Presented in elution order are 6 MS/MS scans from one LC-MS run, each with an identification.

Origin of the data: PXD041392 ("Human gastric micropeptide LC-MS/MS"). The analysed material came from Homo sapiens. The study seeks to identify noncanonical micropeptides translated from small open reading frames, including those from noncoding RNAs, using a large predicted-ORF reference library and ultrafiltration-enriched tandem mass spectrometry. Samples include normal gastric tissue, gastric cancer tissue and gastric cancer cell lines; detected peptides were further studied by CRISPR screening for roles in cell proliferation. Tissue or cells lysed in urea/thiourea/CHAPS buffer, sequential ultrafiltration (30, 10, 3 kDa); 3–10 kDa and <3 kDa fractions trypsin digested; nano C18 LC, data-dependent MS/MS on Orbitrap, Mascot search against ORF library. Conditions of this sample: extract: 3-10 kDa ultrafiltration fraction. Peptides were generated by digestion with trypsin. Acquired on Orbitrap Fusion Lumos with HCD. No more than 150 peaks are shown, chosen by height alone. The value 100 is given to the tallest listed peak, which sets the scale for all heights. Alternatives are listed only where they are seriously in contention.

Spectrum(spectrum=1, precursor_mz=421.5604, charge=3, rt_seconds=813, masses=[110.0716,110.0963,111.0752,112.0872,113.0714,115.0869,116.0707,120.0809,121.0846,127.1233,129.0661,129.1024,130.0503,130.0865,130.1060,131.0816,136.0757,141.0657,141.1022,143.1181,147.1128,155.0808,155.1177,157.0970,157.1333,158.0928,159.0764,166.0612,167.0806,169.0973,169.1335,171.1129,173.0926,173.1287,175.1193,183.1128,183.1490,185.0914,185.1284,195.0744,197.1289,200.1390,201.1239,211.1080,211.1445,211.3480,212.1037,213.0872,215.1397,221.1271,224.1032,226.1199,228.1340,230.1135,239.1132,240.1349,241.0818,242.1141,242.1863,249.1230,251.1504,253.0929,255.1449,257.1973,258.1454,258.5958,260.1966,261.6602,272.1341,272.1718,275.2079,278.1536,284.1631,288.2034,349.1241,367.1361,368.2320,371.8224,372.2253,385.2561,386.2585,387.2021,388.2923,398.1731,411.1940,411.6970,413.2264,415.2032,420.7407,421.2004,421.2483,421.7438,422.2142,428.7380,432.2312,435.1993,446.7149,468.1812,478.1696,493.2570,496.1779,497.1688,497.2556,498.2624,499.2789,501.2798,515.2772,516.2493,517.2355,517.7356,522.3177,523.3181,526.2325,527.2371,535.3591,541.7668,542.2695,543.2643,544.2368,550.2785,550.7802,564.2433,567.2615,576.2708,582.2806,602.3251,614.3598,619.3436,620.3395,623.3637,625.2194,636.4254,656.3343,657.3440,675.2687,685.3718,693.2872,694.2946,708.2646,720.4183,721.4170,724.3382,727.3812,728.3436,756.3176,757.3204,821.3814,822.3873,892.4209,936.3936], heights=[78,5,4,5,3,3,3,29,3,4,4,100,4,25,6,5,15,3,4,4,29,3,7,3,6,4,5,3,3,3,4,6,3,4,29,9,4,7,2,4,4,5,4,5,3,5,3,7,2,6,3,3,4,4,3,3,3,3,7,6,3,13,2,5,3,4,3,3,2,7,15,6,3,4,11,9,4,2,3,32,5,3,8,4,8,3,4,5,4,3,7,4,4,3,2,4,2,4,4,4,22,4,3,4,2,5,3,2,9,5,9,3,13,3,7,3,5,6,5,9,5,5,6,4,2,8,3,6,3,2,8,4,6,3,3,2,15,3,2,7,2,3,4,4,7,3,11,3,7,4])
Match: KKEEILDEMK (near certain, 98%)
Peak labels: 147.1128 (y1) | 278.1536 (y2) | 257.1973 (b2) | 129.1024 (b2++) | 515.2772 (b4) | 258.1454 (b4++) | 428.7380 (b7++) | 130.0865 (y1-NH3) | 368.2320 (b3-H2O)

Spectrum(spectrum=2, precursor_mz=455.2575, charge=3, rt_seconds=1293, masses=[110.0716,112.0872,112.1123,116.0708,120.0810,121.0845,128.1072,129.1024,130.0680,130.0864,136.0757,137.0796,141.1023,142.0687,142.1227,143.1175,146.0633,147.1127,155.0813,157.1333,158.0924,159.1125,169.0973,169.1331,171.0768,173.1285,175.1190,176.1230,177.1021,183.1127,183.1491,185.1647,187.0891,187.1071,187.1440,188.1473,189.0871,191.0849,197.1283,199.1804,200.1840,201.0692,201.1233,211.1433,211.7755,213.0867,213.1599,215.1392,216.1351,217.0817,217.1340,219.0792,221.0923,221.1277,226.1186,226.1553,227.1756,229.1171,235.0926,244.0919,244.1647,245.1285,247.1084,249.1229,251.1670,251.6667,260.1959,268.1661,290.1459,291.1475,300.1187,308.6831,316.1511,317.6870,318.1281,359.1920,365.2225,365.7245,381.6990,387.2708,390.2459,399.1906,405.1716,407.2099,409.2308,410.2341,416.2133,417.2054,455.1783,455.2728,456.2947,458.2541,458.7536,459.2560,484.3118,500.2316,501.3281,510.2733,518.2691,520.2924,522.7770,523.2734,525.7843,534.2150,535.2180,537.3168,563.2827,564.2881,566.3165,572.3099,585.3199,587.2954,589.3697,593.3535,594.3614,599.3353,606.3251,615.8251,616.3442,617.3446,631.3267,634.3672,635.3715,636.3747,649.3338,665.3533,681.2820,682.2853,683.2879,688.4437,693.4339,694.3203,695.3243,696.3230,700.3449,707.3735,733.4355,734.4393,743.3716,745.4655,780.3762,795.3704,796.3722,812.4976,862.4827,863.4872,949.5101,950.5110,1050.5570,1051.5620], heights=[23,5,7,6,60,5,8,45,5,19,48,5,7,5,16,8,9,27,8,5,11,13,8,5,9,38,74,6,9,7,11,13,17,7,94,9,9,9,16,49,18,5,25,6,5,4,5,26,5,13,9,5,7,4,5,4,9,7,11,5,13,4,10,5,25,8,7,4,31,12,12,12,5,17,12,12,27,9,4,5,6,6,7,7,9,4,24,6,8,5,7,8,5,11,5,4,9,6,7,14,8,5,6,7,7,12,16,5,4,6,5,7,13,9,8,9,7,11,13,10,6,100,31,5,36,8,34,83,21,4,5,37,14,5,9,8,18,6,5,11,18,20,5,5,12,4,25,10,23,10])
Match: ITVTSEVPFSKR (near certain, 99%)
Peak labels: 175.1190 (y1) | 390.2459 (y3) | 537.3168 (y4) | 634.3672 (y5) | 317.6870 (y5++) | 733.4355 (y6) | 862.4827 (y7) | 949.5101 (y8) | 1050.5570 (y9) | 525.7843 (y9++) | 215.1392 (b2) | 631.3267 (b6) | 158.0924 (y1-NH3) | 520.2924 (y4-NH3) | 308.6831 (y5-H2O++) | 566.3165 (y10-H2O++) | 197.1283 (b2-H2O) | 187.1440 (a2) | 300.1187 (TSE-H2O internal) | 316.1511 (SEV internal) | 318.1281 (TSE internal) | 112.0872 (immonium R-NH3) | 120.0810 (immonium F) | 121.0845 (immonium F M+1) | 176.1230 (y1 M+1) | 188.1473 (a2 M+1) | 635.3715 (y5 M+1) | 636.3747 (y5 M+2) | 734.4393 (y6 M+1) | 863.4872 (y7 M+1) | 950.5110 (y8 M+1) | 1051.5620 (y9 M+1)

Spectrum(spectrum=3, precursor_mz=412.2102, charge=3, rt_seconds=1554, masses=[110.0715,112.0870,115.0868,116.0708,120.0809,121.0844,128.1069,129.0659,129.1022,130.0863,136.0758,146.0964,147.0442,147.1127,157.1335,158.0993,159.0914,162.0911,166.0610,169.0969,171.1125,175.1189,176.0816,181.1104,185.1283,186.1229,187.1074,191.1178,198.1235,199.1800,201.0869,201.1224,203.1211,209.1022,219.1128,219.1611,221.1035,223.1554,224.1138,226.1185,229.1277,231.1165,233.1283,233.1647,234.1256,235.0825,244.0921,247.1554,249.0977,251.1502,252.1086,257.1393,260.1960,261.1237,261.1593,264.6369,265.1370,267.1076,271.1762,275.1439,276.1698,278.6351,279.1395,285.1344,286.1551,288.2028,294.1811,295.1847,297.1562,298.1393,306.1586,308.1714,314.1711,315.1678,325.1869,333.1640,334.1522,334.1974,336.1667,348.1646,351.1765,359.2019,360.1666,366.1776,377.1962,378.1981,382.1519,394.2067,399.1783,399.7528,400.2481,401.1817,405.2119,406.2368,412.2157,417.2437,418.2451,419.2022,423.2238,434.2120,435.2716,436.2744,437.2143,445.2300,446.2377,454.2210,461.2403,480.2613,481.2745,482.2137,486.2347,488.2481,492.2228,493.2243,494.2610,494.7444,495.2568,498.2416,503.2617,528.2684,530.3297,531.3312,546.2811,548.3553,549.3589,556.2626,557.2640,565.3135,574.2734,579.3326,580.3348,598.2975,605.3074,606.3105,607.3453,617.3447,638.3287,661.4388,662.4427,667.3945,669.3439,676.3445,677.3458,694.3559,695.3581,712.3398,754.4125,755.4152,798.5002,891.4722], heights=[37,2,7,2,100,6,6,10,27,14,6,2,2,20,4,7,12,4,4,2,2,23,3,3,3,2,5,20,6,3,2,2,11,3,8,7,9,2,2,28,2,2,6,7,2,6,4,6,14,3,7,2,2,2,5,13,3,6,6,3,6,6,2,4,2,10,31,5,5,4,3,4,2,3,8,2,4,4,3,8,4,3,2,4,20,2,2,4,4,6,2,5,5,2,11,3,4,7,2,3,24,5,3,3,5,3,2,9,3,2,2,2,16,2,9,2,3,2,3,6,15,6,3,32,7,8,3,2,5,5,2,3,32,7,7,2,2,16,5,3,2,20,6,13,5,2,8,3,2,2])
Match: QVSTAMAEEIR (very likely, 90%)
Peak labels: 175.1189 (y1) | 288.2028 (y2) | 417.2437 (y3) | 546.2811 (y4) | 315.1678 (b3) | 271.1762 (y2-NH3) | 528.2684 (y4-H2O) | 366.1776 (y6-NH3++) | 297.1562 (b3-H2O) | 298.1393 (b3-NH3) | 112.0870 (immonium R-NH3)

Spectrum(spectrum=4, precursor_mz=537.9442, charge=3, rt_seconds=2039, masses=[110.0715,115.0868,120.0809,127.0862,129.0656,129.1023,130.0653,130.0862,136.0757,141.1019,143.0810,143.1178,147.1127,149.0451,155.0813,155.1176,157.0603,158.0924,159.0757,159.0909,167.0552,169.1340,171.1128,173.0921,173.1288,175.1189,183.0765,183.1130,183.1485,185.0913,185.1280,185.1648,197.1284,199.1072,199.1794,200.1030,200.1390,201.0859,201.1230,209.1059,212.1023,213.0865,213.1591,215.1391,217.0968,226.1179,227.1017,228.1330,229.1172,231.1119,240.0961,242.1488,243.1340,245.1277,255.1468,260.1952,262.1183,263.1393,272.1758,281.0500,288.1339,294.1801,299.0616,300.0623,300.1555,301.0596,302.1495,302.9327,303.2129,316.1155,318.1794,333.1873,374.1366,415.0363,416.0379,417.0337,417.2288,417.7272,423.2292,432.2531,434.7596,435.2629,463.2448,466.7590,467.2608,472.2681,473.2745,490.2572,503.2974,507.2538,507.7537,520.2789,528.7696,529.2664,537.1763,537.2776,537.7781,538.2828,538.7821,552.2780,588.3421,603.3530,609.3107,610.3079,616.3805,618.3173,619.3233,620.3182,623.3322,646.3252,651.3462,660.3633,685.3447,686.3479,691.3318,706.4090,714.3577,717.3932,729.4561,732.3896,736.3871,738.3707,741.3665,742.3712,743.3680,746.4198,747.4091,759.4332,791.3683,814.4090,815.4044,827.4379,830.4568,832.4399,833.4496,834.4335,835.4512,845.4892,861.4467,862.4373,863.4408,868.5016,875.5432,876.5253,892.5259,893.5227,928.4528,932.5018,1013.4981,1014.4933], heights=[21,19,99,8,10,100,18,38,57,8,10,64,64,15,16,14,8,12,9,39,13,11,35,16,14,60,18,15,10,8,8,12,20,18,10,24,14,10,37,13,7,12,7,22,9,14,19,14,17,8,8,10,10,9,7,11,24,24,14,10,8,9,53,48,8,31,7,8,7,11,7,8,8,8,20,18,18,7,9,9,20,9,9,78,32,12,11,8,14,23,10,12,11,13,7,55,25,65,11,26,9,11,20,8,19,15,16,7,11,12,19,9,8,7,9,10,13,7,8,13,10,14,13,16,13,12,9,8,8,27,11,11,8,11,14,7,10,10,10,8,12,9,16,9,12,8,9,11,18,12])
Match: LGGGQYGEVYVGVWK (very likely, 90%)
Peak labels: 147.1127 (y1) | 333.1873 (y2) | 432.2531 (y3) | 588.3421 (y5) | 490.2572 (y8++) | 171.1128 (b2) | 228.1330 (b3) | 129.1023 (y1-H2O) | 130.0862 (y1-NH3) | 833.4496 (y7-NH3) | 417.2288 (y7-NH3++) | 741.3665 (y14-NH3++) | 143.1178 (a2) | 200.1390 (a3) | 136.0757 (immonium Y) | 159.0909 (immonium W) | 417.7272 (y7-NH3++ M+1)
Probably co-isolated: ARPFPDGLAEDIDKGEVSAR (4+, m/z 536.52): 175.1189 (y1) | 472.2681 (b4) | 618.3173 (y6) | 746.4198 (y7) | 861.4467 (y8)

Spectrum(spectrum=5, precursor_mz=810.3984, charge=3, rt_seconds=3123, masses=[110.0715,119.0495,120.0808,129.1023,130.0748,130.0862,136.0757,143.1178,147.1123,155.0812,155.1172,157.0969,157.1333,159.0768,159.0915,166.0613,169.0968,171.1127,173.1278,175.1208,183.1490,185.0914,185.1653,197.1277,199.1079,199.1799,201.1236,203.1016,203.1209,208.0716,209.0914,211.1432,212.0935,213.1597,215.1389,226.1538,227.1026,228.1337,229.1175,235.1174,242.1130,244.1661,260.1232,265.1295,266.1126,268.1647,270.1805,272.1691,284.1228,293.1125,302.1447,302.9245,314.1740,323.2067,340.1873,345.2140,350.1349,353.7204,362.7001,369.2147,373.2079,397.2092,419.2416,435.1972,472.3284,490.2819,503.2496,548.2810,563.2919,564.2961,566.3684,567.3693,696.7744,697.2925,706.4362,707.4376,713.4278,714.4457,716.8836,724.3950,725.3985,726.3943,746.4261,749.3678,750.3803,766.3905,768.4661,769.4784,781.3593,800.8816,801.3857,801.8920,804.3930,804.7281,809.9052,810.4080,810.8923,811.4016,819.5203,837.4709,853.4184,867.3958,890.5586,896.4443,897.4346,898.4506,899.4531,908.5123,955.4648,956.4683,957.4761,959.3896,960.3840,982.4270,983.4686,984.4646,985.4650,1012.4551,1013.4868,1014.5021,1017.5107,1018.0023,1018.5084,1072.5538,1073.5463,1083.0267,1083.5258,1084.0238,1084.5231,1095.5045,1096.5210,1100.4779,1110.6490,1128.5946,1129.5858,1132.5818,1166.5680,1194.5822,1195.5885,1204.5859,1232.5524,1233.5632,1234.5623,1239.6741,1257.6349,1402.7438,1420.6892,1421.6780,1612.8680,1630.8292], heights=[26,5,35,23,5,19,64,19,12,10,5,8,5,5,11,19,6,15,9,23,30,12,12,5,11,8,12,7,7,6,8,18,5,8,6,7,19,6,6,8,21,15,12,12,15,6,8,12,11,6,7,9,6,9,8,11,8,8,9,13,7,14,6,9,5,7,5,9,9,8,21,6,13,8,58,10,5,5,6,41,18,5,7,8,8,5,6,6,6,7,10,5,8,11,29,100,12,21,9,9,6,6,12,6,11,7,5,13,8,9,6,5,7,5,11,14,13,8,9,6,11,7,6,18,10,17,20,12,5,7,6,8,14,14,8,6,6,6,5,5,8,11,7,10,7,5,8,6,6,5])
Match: LSEPSLPIEDSQDLYNASPEPK (very likely, 90%)
Peak labels: 147.1123 (y1) | 244.1661 (y2) | 373.2079 (y3) | 201.1236 (b2) | 724.3950 (b7) | 837.4709 (b8) | 129.1023 (y1-H2O) | 130.0862 (y1-NH3) | 226.1538 (y2-H2O) | 173.1278 (a2) | 804.3930 (parent-H2O+++) | 136.0757 (immonium Y) | 725.3985 (b7 M+1) | 804.7281 (parent-H2O+++ M+1)

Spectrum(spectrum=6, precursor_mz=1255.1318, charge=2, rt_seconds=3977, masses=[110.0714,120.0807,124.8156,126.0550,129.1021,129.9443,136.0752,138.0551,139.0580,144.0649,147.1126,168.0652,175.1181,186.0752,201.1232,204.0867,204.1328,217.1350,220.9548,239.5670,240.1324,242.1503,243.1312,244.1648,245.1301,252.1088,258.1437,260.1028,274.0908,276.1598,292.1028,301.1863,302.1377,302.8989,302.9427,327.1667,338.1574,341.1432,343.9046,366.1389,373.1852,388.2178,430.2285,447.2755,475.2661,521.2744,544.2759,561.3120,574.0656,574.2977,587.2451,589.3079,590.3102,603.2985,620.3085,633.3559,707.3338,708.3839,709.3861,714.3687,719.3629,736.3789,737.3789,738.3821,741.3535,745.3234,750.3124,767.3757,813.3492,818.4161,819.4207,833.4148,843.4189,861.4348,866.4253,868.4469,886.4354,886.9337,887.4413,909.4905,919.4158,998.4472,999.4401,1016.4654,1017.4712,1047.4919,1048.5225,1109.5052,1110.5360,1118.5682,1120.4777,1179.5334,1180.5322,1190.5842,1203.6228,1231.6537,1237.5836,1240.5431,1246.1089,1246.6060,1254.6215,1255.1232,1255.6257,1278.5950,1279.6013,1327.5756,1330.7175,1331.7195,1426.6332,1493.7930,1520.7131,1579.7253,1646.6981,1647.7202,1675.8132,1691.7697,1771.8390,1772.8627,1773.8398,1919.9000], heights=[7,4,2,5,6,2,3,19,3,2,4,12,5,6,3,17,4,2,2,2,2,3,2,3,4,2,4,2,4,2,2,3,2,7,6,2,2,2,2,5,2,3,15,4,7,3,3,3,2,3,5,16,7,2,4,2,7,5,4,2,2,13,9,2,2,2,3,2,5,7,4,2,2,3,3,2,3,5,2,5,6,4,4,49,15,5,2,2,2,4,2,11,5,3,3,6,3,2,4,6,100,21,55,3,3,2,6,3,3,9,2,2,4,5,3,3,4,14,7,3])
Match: LGSLVDEFKELVYPPDYNPEGK (near certain, 99%)
Peak labels: 147.1126 (y1) | 204.1328 (y2) | 430.2285 (y4) | 544.2759 (y5) | 707.3338 (y6) | 919.4158 (y8) | 1016.4654 (y9) | 1179.5334 (y10) | 1278.5950 (y11) | 1520.7131 (y13) | 258.1437 (b3) | 714.3687 (b7) | 861.4348 (b8) | 1118.5682 (b10) | 1231.6537 (b11) | 1330.7175 (b12) | 1493.7930 (b13) | 129.1021 (y1-H2O) | 998.4472 (y9-H2O) | 999.4401 (y9-NH3) | 240.1324 (b3-H2O) | 843.4189 (b8-H2O) | 1246.1089 (parent-H2O++) | 1255.1232 (parent++) | 341.1432 (NPE internal) | 587.2451 (PPDYN internal) | 120.0807 (immonium F) | 136.0752 (immonium Y) | 1017.4712 (y9 M+1) | 1180.5322 (y10 M+1) | 1246.6060 (parent-H2O++ M+1) | 1255.6257 (parent++ M+1) | 1279.6013 (y11 M+1) | 1331.7195 (b12 M+1)